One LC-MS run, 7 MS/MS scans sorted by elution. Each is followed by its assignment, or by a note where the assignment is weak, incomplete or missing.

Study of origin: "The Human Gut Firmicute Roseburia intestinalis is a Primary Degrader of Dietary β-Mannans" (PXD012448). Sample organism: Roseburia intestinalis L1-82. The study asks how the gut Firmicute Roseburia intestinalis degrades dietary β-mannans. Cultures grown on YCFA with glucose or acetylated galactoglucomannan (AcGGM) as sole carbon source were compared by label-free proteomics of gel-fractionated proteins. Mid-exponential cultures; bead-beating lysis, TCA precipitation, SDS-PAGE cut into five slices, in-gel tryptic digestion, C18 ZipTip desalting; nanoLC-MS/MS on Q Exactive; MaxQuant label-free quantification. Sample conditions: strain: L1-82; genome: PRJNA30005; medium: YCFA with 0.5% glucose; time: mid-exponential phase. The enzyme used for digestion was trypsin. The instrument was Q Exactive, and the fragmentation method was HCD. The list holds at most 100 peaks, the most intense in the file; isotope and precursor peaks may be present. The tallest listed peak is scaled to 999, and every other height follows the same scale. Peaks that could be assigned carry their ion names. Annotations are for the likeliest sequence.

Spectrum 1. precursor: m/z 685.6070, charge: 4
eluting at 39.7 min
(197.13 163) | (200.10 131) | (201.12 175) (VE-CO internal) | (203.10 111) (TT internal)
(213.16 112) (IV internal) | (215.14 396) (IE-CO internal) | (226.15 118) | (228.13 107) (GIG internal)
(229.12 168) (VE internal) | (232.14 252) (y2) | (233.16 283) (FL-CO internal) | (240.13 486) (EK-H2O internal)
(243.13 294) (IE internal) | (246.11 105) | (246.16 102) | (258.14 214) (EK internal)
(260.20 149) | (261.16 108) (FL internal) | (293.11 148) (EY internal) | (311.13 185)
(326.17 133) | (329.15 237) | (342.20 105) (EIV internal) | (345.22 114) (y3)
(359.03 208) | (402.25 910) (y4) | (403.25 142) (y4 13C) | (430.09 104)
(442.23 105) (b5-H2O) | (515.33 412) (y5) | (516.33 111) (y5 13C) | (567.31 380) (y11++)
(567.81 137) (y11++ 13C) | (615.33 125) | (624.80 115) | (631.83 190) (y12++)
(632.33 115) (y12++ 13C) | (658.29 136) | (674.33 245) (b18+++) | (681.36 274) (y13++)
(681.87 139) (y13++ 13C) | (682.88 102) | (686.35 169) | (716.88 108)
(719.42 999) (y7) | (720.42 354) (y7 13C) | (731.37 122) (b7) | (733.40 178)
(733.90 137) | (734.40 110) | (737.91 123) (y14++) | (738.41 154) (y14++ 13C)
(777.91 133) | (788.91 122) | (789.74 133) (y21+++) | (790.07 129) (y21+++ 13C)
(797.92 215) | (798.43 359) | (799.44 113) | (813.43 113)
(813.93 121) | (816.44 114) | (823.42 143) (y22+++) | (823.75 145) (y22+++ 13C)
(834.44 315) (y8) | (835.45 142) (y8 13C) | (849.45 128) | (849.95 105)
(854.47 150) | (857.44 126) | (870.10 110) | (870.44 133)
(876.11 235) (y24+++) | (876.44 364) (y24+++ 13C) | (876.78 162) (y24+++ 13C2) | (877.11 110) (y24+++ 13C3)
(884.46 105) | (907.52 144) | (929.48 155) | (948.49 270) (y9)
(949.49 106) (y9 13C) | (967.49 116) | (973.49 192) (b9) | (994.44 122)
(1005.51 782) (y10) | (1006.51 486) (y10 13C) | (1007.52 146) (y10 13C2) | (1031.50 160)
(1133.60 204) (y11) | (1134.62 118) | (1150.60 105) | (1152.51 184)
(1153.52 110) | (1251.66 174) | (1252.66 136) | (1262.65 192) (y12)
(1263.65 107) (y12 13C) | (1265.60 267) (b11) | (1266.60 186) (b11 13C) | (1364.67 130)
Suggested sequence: LGTTSDRIEYEIVEKGNN[Deamidated]GFLGIGR
How sure: confident, 98%
Intensity explained: 66%
Organism: Roseburia intestinalis
Neutral mass: 2738.399 Da
Order not fixed by the main ion series: G2-T3, S5-R7, I8-E9, Y10-E11, G19-F20, G24-R25

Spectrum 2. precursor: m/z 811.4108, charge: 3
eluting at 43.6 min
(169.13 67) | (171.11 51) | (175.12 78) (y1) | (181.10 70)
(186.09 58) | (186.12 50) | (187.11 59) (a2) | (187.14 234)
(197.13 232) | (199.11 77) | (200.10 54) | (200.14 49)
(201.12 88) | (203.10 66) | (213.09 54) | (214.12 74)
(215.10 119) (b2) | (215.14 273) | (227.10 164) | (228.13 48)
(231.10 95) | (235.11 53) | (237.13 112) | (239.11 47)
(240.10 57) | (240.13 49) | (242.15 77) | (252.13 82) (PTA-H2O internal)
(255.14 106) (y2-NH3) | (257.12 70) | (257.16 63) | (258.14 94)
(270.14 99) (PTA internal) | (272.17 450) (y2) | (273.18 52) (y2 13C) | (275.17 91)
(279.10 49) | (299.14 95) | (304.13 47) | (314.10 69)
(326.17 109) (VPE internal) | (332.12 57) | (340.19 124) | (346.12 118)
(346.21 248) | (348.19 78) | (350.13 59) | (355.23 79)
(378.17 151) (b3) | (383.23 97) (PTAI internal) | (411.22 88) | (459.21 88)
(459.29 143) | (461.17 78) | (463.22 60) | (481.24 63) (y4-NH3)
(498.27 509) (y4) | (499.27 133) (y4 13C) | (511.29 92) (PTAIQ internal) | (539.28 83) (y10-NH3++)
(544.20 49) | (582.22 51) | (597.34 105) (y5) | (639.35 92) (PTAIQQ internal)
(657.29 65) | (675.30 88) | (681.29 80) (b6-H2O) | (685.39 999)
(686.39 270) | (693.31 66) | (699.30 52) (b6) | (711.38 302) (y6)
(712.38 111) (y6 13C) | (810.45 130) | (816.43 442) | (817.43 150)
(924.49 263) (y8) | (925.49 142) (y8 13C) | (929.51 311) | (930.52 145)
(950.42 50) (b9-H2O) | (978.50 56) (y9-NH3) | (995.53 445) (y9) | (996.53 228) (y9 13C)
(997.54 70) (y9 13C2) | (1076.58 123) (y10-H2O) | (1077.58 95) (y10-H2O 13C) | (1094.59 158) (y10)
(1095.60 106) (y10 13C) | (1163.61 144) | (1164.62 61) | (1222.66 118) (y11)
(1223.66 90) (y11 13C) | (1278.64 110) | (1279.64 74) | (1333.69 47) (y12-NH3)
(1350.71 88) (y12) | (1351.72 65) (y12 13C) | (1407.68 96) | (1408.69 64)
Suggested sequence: VDYYGTPTAIQQVANVNVPEPR as its M+1 isotope
How sure: fairly confident, 90%
Other possibilities: VDYYGTPTAIQ[Deamidated]QVANVNVPEPR (doubtful, 5%)
Intensity explained: 41%
Organism: Roseburia intestinalis
Neutral mass: 2431.211 Da (M+1 peak)
Order not fixed by the main ion series: V1-D2, Y4-T6, P7-I10, N15-V16, P19-E20

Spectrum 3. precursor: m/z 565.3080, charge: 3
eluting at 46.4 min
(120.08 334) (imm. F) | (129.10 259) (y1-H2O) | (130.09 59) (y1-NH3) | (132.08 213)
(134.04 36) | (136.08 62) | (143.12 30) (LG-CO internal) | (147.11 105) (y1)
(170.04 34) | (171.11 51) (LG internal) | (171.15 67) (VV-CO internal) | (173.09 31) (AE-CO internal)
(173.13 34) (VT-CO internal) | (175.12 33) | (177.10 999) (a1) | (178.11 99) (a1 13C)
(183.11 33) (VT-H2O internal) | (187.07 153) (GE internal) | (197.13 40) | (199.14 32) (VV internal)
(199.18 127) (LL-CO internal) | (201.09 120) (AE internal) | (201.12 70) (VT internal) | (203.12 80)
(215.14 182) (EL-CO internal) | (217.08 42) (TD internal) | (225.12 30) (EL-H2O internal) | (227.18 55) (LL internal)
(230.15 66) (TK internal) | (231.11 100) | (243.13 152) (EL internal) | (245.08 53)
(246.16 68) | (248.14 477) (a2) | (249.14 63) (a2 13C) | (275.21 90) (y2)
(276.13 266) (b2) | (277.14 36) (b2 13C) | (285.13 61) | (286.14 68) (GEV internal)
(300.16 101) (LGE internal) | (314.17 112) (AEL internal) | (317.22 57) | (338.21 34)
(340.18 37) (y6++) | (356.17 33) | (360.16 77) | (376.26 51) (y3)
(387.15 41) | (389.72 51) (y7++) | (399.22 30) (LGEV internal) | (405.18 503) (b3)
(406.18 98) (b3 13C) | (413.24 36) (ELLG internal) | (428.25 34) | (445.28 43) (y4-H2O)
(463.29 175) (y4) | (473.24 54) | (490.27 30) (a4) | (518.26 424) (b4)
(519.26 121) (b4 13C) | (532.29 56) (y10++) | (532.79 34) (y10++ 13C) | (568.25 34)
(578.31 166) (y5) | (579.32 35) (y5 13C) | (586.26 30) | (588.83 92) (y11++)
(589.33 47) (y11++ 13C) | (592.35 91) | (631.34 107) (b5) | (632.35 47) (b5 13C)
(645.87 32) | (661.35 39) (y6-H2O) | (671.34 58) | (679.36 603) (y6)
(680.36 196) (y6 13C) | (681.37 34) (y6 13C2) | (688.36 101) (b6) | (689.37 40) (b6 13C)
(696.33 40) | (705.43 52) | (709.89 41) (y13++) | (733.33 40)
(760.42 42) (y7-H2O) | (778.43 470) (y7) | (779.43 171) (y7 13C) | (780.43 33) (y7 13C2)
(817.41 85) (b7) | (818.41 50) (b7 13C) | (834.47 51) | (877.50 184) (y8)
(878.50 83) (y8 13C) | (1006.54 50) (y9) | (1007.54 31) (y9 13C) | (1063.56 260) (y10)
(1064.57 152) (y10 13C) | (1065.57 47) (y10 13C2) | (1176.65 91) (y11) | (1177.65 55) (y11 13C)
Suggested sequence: [Carbamidomethyl]-FAELLGEVVTDSTKK
How sure: leaning, 75%
Neutral mass: 1692.902 Da

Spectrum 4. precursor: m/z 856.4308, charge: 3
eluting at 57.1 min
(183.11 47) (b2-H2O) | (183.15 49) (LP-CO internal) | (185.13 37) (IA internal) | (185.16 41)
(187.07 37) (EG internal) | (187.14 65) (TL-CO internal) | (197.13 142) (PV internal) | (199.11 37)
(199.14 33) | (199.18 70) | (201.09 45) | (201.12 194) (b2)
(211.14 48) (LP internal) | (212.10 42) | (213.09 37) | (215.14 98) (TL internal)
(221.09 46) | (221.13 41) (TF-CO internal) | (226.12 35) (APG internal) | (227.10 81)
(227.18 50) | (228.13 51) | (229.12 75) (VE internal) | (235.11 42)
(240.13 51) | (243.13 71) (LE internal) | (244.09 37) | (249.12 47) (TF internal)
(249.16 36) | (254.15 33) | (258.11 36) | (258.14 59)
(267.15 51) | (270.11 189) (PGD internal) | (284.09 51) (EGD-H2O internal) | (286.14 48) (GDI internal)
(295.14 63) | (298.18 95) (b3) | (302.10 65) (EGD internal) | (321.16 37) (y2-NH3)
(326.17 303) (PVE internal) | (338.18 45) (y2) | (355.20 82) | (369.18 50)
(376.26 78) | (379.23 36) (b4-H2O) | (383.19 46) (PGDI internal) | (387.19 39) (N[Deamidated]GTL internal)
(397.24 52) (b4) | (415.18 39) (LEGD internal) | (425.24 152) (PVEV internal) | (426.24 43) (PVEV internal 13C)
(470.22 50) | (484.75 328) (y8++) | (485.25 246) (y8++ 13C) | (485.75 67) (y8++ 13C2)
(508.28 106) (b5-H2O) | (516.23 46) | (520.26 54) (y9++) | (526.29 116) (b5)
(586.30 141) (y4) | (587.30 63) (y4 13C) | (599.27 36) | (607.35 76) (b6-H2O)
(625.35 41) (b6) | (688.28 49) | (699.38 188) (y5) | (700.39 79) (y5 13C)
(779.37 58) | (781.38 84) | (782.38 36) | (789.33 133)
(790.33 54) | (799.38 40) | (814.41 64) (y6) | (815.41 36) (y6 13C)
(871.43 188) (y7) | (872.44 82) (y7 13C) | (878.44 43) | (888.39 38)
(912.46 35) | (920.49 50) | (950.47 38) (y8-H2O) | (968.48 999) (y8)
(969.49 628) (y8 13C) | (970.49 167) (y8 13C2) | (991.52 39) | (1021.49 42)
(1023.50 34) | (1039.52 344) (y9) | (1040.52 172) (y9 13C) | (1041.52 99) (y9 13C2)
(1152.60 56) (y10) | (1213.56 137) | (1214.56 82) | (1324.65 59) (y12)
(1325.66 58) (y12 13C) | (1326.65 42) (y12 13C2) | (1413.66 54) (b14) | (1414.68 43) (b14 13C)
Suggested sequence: SLPVEVTN[Deamidated]GTLEGDIAPGDITFYR as its M+2 isotope
How sure: fairly confident, 90%
Intensity explained: 75%
Organism: Roseburia intestinalis
Neutral mass: 2566.271 Da (M+2 peak)
Order not fixed by the main ion series: S1-L2, T7-E12, G13-D14, T21-F22, Y23-R24

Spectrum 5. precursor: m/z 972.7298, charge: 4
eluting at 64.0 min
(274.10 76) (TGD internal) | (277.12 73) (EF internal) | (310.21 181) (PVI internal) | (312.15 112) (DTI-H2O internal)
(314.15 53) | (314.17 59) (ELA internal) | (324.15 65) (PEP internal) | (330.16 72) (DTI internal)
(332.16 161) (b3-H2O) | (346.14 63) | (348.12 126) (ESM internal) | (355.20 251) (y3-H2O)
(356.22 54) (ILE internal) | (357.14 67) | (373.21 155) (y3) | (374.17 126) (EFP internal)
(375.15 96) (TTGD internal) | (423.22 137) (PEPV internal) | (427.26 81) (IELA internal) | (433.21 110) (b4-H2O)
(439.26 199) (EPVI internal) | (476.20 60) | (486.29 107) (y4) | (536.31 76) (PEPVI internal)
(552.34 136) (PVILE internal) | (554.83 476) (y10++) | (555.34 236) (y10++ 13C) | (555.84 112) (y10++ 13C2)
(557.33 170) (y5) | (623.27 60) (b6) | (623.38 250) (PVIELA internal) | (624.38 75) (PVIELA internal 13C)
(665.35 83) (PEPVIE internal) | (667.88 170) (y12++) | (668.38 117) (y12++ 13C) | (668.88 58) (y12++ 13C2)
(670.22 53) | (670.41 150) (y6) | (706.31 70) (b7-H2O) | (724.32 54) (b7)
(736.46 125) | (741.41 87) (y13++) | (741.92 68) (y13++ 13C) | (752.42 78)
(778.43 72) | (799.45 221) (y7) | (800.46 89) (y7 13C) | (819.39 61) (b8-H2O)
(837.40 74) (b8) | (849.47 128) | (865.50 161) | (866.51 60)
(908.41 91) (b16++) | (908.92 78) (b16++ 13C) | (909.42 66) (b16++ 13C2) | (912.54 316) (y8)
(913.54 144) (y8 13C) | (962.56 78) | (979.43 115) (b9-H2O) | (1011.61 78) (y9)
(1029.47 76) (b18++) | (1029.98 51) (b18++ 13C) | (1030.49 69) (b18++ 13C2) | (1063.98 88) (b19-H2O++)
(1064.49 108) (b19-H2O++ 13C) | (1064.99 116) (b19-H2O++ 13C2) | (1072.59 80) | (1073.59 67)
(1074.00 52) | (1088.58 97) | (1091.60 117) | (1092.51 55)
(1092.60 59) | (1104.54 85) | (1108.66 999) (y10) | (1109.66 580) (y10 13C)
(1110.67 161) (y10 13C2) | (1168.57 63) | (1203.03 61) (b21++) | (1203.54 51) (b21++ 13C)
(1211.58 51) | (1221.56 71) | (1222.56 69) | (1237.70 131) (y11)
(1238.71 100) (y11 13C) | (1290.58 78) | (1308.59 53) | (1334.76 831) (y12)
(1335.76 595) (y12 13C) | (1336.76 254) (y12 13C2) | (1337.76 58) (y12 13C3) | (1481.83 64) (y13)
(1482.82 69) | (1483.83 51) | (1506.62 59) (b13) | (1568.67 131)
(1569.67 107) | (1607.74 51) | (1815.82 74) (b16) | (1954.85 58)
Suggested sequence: FTTTGDTIC[Carbamidomethyl]DEQHPVILESMEFPEPVIELAIEPK as its M+2 isotope
How sure: confident, 99%
Intensity explained: 81%
Neutral mass: 3886.890 Da (M+2 peak)
Order not fixed by the main ion series: F1-D6, C9-H13, P14-I16, L17-E18, S19-E21, E32-K34

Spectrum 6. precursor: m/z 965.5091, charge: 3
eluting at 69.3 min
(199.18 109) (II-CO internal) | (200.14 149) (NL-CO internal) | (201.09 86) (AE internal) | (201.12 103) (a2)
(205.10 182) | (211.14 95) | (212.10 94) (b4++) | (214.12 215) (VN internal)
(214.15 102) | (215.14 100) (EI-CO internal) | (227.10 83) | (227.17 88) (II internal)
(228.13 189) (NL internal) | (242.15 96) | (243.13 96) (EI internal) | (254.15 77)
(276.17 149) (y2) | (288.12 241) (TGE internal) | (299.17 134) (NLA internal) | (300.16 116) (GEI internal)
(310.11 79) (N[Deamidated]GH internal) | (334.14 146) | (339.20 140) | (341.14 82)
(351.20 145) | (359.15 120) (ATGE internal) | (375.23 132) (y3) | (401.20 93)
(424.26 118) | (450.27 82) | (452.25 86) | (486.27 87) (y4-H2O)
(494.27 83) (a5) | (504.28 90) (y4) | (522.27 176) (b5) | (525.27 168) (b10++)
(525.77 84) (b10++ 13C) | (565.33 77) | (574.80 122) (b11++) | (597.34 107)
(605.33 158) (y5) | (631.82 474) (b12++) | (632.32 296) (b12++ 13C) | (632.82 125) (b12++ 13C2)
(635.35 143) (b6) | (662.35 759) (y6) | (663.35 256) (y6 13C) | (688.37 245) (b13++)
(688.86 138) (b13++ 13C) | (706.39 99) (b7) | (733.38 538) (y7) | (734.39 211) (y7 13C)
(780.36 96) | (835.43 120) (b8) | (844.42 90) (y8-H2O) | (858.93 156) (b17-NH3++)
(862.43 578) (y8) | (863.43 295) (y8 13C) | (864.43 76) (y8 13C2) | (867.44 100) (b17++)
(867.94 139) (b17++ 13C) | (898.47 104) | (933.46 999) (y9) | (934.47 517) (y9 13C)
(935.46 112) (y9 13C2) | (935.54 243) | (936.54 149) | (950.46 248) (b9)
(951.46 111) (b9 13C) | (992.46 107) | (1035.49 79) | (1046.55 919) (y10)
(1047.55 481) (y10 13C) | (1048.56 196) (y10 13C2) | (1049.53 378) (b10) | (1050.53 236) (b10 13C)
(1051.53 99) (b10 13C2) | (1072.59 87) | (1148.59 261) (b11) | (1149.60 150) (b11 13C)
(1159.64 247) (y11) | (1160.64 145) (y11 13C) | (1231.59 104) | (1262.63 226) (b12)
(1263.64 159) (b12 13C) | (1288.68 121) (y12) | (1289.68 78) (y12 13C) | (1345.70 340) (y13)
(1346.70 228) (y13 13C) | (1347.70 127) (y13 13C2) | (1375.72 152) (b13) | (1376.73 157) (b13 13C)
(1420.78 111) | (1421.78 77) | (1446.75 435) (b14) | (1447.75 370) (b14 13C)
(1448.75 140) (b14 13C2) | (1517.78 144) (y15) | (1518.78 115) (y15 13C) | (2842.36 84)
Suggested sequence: IN[Deamidated]GHVLAEDVVNLATGEIIAEAGTEVTR as its M+2 isotope
How sure: fairly confident, 90%
Intensity explained: 84%
Organism: Roseburia intestinalis
Neutral mass: 2893.505 Da (M+2 peak)
Order not fixed by the main ion series: I1-H4, T27-R28

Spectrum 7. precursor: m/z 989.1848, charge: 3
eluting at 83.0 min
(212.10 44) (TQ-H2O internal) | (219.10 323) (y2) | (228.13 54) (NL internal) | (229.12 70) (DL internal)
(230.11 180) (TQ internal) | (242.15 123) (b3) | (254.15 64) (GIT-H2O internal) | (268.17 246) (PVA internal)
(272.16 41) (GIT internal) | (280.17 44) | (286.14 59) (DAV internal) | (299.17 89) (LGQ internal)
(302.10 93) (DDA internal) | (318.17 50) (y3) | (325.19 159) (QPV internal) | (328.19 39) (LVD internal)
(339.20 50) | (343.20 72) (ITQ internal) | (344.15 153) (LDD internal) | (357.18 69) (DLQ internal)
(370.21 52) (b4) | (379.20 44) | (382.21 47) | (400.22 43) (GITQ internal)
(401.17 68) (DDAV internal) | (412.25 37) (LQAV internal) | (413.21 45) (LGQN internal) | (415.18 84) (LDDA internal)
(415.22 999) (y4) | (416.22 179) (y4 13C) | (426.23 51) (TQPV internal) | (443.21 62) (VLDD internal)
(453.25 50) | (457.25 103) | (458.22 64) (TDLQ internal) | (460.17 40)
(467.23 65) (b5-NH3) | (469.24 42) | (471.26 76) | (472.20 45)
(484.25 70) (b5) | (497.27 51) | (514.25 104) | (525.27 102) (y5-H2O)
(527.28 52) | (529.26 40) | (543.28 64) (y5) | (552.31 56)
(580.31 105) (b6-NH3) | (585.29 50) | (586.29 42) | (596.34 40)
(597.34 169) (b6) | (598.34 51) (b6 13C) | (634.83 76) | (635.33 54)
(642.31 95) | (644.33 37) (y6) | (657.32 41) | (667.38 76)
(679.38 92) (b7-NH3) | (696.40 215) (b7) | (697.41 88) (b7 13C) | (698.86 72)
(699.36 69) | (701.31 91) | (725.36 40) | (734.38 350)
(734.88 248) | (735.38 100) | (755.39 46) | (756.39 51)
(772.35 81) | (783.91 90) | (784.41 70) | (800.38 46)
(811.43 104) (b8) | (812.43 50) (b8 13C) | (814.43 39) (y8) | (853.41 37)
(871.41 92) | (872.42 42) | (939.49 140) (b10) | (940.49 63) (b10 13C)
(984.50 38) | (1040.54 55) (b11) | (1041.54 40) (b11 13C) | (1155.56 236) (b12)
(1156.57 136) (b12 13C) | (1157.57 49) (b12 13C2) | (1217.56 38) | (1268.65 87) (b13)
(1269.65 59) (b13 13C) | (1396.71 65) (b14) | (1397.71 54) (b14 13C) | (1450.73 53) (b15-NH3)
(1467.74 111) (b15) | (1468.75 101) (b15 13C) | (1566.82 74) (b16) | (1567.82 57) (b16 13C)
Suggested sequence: ALGQNLVDGATDLQAVLDDAVAGITQPVAE as its M+1 isotope
How sure: confident, 99%
Intensity explained: 68%
Organism: Roseburia intestinalis
Neutral mass: 2964.533 Da (M+1 peak)
Order not fixed by the main ion series: A1-G3, G9-A10, L17-A22, G23-I24, A29-E30